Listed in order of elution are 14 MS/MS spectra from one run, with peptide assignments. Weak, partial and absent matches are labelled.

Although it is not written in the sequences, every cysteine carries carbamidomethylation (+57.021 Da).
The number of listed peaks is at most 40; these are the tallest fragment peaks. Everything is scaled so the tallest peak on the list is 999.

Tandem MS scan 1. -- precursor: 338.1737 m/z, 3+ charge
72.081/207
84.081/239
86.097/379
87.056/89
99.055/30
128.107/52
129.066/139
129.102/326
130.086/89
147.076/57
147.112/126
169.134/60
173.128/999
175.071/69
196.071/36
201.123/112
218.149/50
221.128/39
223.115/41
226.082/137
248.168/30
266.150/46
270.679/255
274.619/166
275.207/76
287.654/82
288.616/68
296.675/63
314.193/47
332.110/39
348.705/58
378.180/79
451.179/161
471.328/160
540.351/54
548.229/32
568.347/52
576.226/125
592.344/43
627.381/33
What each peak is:
mz,ion
147.112,y1
275.207,y2
471.328,y4
201.123,b2
129.102,y1-H2O
130.086,y1-NH3
540.351,y5-H3PO4
270.679,y5-H3PO4++
627.381,y6-H3PO4
314.193,y6-H3PO4++
173.128,a2
147.076,internal SS-CO
175.071,internal SS
72.081,immonium V
84.081,immonium K-NH3
86.097,immonium L/I
Candidate peptides:
1. SLSSS(+79.97)PVKK: 0.98

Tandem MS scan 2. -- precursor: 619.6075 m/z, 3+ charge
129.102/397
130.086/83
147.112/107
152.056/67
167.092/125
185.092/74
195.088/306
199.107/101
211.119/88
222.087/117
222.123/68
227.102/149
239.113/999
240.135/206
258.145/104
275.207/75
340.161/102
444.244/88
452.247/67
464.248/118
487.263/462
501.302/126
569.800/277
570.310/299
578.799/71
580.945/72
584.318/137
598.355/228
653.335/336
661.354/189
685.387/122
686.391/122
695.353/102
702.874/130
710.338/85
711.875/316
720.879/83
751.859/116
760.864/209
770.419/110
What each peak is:
mz,ion
487.263,y5
239.113,b2
340.161,b3
653.335,y7-H3PO4
710.338,y14-H3PO4++
760.864,y15-H3PO4++
211.119,a2
Candidate peptides:
1. THTTALTGRS(+79.97)PS(+79.97)PASGR: 0.40
2. THTT(+79.97)ALTGRSPS(+79.97)PASGR: 0.40
3. other: 0.20

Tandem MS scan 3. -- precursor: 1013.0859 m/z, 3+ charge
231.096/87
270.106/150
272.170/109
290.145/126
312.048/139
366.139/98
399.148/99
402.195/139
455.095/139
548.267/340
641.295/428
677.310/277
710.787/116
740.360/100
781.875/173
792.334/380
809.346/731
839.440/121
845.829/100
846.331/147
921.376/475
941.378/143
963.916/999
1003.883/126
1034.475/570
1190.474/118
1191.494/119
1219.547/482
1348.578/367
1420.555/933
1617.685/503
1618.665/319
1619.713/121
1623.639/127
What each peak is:
mz,ion
548.267,y5
677.310,y6
792.334,y7
921.376,y8
1034.475,y9
1219.547,y11
1348.578,y12
1617.685,y15
809.346,y15++
231.096,b2
1420.555,b12
710.787,b12++
270.106,internal PGD
399.148,internal EPGD
Candidate peptides:
1. TECEGKREDEGEPGDEGQLEDEGSQEK: 0.90

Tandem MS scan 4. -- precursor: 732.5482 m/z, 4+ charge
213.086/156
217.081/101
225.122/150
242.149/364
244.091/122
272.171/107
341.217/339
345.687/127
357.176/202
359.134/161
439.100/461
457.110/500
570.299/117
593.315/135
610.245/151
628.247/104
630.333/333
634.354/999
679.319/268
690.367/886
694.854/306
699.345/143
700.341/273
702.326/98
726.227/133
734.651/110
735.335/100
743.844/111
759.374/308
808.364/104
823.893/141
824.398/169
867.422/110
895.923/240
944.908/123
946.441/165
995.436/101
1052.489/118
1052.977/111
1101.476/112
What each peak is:
mz,ion
272.171,y2
593.315,y5
690.367,y6
345.687,y6++
679.319,y12++
743.844,y13++
808.364,y14++
944.908,y17++
995.436,y18++
1101.476,y20++
734.651,y20+++
242.149,b2
357.176,b3
726.227,b6
630.333,y12-H3PO4++
694.854,y13-H3PO4++
735.335,y13-NH3++
759.374,y14-H3PO4++
823.893,y15-H3PO4++
895.923,y17-H3PO4++
946.441,y18-H3PO4++
1052.489,y20-H3PO4++
225.122,b2-NH3
213.086,internal DP
217.081,internal DT
244.091,internal QD
824.398,y15-H3PO4++ iso1
Candidate peptides:
1. LQDS(+79.97)SDPDTGSEEEGSSRLS(+79.97)PPHSPR: 0.40
2. LQDSS(+79.97)DPDTGSEEEGSSRLS(+79.97)PPHSPR: 0.30
3. LQDS(+79.97)SDPDTGSEEEGSS(+79.97)RLSPPHSPR: 0.10
4. LQDS(+79.97)SDPDTGSEEEGS(+79.97)SRLSPPHSPR: 0.10
5. other: 0.10

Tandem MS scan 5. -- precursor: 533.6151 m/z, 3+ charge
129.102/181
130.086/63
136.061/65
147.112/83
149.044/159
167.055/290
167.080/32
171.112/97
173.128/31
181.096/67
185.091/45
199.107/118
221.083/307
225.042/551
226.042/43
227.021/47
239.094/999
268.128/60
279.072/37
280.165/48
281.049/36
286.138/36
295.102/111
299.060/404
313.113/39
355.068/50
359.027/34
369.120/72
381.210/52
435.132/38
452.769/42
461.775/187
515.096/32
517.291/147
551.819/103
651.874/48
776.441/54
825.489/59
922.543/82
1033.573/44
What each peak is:
mz,ion
147.112,y1
825.489,y7
922.543,y8
461.775,y8++
199.107,b2
286.138,b3
129.102,y1-H2O
130.086,y1-NH3
452.769,y8-H2O++
551.819,y10-H3PO4++
651.874,y12-H3PO4++
181.096,b2-H2O
268.128,b3-H2O
381.210,b4-H2O
171.112,a2
Candidate peptides:
1. TPSLPT(+79.97)PPAREPKK: 0.85
2. other: 0.15

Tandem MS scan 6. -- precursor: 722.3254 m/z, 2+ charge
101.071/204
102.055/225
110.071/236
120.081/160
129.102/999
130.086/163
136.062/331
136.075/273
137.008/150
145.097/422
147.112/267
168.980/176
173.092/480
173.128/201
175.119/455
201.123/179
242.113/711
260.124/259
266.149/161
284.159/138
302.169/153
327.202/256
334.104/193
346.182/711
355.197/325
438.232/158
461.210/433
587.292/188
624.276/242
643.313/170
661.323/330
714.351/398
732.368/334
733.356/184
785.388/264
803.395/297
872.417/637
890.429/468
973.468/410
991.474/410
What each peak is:
mz,ion
175.119,y1
346.182,y3
461.210,y4
173.092,b2
260.124,b3
643.313,y6-H3PO4
714.351,y7-H3PO4
785.388,y8-H3PO4
872.417,y9-H3PO4
973.468,y10-H3PO4
587.292,y12-H3PO4++
242.113,b3-H2O
355.197,b4-H2O
145.097,a2
173.128,internal SL-CO
201.123,internal SL
284.159,internal SLT-H2O
302.169,internal SLT
Candidate peptides:
1. TASLTSAAS(+79.97)IDGNR: 0.35
2. TASLTS(+79.97)AASIDGNR: 0.30
3. TASLT(+79.97)SAASIDGNR: 0.20
4. TAS(+79.97)LTSAASIDGNR: 0.10

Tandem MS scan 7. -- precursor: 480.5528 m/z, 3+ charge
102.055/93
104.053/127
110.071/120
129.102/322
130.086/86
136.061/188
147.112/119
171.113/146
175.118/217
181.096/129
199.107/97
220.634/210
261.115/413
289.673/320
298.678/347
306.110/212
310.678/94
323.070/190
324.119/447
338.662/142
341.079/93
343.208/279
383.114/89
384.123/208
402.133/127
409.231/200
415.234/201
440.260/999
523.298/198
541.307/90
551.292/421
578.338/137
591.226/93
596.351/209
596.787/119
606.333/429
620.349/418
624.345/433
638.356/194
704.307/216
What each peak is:
mz,ion
175.118,y1
343.208,y3
440.260,y4
220.634,y4++
523.298,y5-H3PO4
620.349,y6-H3PO4
310.678,y6-H3PO4++
591.226,b5-H2O
624.345,b6-H3PO4
704.307,b6-H2O
Candidate peptides:
1. SRT(+79.97)PSLPT(+79.97)PPAR: 0.35
2. S(+79.97)RTPSLPT(+79.97)PPAR: 0.20
3. SRT(+79.97)PS(+79.97)LPTPPAR: 0.10
4. SRTPS(+79.97)LPT(+79.97)PPAR: 0.05
5. other: 0.30

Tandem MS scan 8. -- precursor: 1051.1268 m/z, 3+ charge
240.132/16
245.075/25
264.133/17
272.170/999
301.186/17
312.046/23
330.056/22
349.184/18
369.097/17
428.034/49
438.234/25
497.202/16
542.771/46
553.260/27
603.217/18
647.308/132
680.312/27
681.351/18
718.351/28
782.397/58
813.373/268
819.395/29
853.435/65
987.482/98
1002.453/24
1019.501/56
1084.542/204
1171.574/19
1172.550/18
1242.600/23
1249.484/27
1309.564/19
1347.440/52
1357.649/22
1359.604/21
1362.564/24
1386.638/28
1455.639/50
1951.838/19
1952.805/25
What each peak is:
mz,ion
272.170,y2
647.308,y5
718.351,y6
819.395,y7
987.482,y9
1084.542,y10
542.771,y10++
1171.574,y11
1242.600,y12
1357.649,y13
301.186,b3
782.397,b8
853.435,b9
1386.638,b14
1019.501,b11-H3PO4
1455.639,b15-H3PO4
438.234,internal PPATA
553.260,internal PSPAEA
Candidate peptides:
1. ATKPSPAEAPS(+79.97)PTAS(+79.97)PSGDASPPATAPYDPR: 0.85
2. other: 0.15

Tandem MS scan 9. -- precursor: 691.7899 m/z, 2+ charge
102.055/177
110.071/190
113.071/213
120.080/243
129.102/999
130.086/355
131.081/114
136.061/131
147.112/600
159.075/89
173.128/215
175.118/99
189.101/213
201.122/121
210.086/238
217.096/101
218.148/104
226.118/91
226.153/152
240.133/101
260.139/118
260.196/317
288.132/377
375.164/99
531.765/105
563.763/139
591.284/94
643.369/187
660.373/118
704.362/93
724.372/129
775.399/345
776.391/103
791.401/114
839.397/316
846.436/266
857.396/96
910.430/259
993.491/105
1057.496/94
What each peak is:
mz,ion
147.112,y1
260.196,y2
724.372,y6
839.397,y7
910.430,y8
1057.496,y9
159.075,b2
129.102,y1-H2O
130.086,y1-NH3
660.373,y6-CH4SO
775.399,y7-CH4SO
846.436,y8-CH4SO
563.763,y10-H3PO4++
375.164,b4-H3PO4
131.081,a2
120.080,immonium F
Candidate peptides:
1. ASS(+79.97)FADM(+15.99)M(+15.99)GILK: 0.98

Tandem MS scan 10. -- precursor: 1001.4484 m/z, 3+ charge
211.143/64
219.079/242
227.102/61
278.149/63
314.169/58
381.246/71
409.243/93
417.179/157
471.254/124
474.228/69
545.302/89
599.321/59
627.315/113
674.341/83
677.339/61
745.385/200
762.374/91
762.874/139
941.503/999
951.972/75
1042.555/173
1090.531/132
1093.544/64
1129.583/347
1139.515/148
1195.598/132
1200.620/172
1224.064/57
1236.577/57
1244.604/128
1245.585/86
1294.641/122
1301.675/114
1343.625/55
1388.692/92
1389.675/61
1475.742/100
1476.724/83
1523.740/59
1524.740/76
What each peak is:
mz,ion
545.302,y4
674.341,y5
745.385,y6
941.503,y8
471.254,y8++
1042.555,y9
1129.583,y10
1200.620,y11
1301.675,y12
1388.692,y13
1475.742,y14
219.079,b2
417.179,b4
627.315,b6
1245.585,b11
1139.515,y21-H3PO4++
1244.604,y23-H3PO4++
1343.625,y25-H3PO4++
599.321,a6
211.143,internal PI
409.243,internal PTPI
Candidate peptides:
1. M(+15.99)APTPIPTRS(+79.97)PS(+79.97)DSSTASTPVAEQIER: 0.40
2. M(+15.99)APTPIPT(+79.97)RS(+79.97)PSDSSTASTPVAEQIER: 0.30
3. M(+15.99)APTPIPTRS(+79.97)PSDS(+79.97)STASTPVAEQIER: 0.10
4. M(+15.99)APTPIPT(+79.97)RSPS(+79.97)DSSTASTPVAEQIER: 0.05

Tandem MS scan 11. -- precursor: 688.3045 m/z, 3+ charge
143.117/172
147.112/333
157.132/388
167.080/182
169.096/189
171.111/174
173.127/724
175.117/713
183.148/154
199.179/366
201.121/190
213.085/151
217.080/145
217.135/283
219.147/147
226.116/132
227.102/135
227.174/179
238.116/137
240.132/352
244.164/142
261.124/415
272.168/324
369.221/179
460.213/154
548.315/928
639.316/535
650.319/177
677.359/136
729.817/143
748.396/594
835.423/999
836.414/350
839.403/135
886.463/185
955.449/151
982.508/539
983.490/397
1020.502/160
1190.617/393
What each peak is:
mz,ion
175.117,y1
548.315,y4
677.359,y5
748.396,y6
835.423,y7
982.508,y8
217.080,b3++
650.319,b6-H3PO4
Candidate peptides:
1. HS(+79.97)KSIDEGM(+15.99)FSAEPYLR: 0.70
2. HSKS(+79.97)IDEGM(+15.99)FSAEPYLR: 0.30

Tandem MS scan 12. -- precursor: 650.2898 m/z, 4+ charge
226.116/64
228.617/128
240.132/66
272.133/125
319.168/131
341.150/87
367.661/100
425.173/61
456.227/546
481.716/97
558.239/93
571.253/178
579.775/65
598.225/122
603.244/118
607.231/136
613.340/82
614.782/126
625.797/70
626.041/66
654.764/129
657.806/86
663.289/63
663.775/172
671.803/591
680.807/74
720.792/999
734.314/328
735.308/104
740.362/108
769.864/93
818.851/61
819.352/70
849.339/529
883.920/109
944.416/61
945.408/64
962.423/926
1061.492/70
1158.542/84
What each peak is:
mz,ion
319.168,y3
456.227,y4
228.617,y4++
571.253,y5
734.314,y6
367.661,y6++
849.339,y7
425.173,y7++
962.423,y8
481.716,y8++
1061.492,y9
1158.542,y10
579.775,y10++
272.133,b2
607.231,b10++
663.775,b11++
720.792,b12++
818.851,b14++
944.416,y8-H2O
341.150,b3-H3PO4
603.244,b5-H3PO4
558.239,b10-H3PO4++
598.225,b10-H2O++
614.782,b11-H3PO4++
654.764,b11-H2O++
671.803,b12-H3PO4++
769.864,b14-H3PO4++
883.920,b16-H3PO4++
819.352,b14++ iso1
Candidate peptides:
1. RDS(+79.97)FDDRGPSLNPVLDYDHGSR: 0.95

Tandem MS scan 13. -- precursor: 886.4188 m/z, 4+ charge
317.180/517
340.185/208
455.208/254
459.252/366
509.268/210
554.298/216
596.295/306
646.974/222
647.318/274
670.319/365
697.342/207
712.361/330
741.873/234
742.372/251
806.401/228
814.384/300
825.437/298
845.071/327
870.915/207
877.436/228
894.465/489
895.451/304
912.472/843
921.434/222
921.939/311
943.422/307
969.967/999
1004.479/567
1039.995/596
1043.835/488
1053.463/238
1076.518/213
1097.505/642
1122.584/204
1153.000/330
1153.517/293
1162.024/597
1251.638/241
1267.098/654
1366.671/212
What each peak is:
mz,ion
554.298,y4
814.384,y6
943.422,y7
741.873,y12++
806.401,y13++
870.915,y14++
921.434,y15++
969.967,y16++
646.974,y16+++
1053.463,y17++
317.180,b3
712.361,b7
825.437,b8
912.472,b9
1251.638,b12
1366.671,b13
1004.479,y17-H3PO4++
1039.995,y18-H3PO4++
1097.505,y19-H3PO4++
1162.024,y20-H3PO4++
1267.098,y22-H3PO4++
894.465,b9-H2O
895.451,b9-NH3
340.185,internal PIE
455.208,internal PIED
509.268,internal PPSNL
596.295,internal PPSNLS
742.372,y12++ iso1
921.939,y15++ iso1
Candidate peptides:
1. SKTPPSNLSPIEDAS(+79.97)PTEELRQAAEMEELHR: 0.99

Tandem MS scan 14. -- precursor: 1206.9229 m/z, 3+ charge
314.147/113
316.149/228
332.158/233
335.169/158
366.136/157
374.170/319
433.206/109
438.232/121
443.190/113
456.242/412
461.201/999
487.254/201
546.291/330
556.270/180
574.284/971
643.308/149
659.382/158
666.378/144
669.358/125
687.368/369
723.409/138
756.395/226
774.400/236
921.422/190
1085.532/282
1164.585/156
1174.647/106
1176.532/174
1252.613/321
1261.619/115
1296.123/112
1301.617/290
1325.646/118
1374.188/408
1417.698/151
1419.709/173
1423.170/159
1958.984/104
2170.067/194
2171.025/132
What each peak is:
mz,ion
456.242,y4
666.378,y6
1164.585,y11
1419.709,y14
1423.170,y27++
332.158,b3
461.201,b4
574.284,b5
687.368,b6
774.400,b7
438.232,y4-H2O
1374.188,y27-H3PO4++
1417.698,y28-H3PO4++
314.147,b3-H2O
443.190,b4-H2O
556.270,b5-H2O
669.358,b6-H2O
756.395,b7-H2O
1296.123,b25-H2O++
433.206,a4
546.291,a5
374.170,internal PFE
487.254,internal PFEI
Candidate peptides:
1. SPFEIISPPAS(+79.97)PPEMVGQRVPSAPGQESPIPDPK: 0.85
2. SPFEIISPPASPPEMVGQRVPS(+79.97)APGQESPIPDPK: 0.05

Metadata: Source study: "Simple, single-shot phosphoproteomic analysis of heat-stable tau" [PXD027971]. The study's record names Macaca mulatta and Rattus norvegicus. Sample details: material: dorsolateral prefrontal cortex; time: 7 years of age; age group: young; extract: heat-stable fraction, TiO2 phosphopeptide enrichment. Proteins were subjected to digestion with trypsin. Instrument for these spectra: Q Exactive.